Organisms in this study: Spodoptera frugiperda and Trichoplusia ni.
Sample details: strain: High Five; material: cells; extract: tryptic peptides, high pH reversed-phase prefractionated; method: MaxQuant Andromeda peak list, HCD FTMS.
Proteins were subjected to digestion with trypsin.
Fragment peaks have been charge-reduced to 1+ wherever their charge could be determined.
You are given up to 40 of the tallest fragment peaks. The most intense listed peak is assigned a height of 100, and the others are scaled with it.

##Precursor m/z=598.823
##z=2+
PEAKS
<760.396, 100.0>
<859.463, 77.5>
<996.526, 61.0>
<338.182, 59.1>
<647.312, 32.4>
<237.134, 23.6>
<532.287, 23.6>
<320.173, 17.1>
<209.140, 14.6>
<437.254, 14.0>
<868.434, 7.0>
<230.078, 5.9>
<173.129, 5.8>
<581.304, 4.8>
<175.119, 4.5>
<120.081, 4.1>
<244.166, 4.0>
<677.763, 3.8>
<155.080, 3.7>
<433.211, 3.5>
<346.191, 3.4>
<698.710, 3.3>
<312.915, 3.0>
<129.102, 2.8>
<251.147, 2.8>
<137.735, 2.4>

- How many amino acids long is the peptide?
  A total of 11 residues.

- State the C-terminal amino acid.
  R, arginine.

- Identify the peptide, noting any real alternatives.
  SLHVLDVSGNR - 99%

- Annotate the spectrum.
  173.13 a2
175.12 y1
209.14 int HV-CO
237.13 int HV
320.17 b3-H2O
338.18 b3
433.21 y4
437.25 b4
532.29 y5
647.31 y6
760.40 y7
859.46 y8
996.53 y9